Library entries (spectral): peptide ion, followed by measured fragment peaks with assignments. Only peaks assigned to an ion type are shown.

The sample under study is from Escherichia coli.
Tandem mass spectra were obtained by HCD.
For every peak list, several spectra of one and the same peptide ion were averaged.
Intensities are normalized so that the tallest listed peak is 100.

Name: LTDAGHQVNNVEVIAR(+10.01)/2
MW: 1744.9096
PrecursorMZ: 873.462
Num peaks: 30
101.071 7 Q immonium
102.055 14 E immonium
110.071 100 H immonium
167.093 21 GH-CO internal
185.127 49 y1
185.165 9 VI-CO internal
187.144 7 a2
195.087 18 GH internal
197.128 12 b2-H2O
213.160 6 VI internal
217.082 6 TD internal
228.134 6 QV internal
256.164 12 y2
284.197 13 VIA internal
312.155 9 b3-H2O
323.146 8 GHQ internal
369.248 11 y3
394.183 6 AGHQ internal
468.317 20 y4
567.287 17 a6
595.283 12 b6
597.359 11 y5
696.428 9 y6
723.340 12 b7
810.469 10 y7
924.513 37 y8
1023.582 50 y9
1134.614 15 y10-NH3
1151.639 41 y10
1345.715 7 y12
Estimated confidence: confident, 99%

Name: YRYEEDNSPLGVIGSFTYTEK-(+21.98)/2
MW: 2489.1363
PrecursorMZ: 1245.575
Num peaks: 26
136.076 11 Y immonium
258.145 3 IGS internal
303.146 23 b2-NH3
320.171 11 b2
584.281 5 a4
612.279 16 b4
713.326 4 a5
741.321 15 b5
856.348 100 b6
954.419 4 y8
970.388 6 b7
1057.433 5 b8
1067.506 4 y9
1164.023 5 y20++
1223.577 13 y11
1236.574 23 precursor-H2O++
1237.072 53 precursor-NH3++
1433.714 8 y13
1520.750 5 y14
1616.790 3 y15-H2O
1617.776 5 y15-NH3
1634.811 37 y15
1749.834 5 y16
1750.811 6 y16 M+1
1878.848 4 y17
2170.960 3 y19
Estimated confidence: confident, 99%

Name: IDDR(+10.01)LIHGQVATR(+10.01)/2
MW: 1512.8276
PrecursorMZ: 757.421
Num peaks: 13
101.071 30 Q immonium
110.072 100 H immonium
185.127 53 y1
201.123 8 a2
529.783 12 b9++
576.840 9 y10-H2O++
585.851 34 y10++
641.361 23 y6
643.365 63 y11++
736.420 6 b6
778.418 26 y7
891.506 12 y8
1004.586 12 y9
Estimated confidence: confident, 99%